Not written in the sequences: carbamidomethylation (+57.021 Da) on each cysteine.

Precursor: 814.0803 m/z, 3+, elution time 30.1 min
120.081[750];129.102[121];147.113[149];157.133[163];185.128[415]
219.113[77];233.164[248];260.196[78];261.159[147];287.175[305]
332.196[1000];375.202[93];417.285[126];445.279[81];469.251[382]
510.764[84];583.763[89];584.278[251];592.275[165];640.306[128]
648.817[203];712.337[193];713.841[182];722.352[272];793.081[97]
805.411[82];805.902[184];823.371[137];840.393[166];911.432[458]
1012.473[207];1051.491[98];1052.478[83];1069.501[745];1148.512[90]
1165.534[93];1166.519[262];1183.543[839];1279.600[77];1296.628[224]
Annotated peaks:
147.113: y1 +K
260.196: y2 +I
510.764: b9++
584.278: b10++ +M[Oxidation]
129.102: y1-H2O
Rank 1: IIREDAAHNM[Oxidation]YVHGVTEVEIK, probability 60%

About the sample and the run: Digestion was done with trypsin. Note that the instrument was Orbitrap Fusion.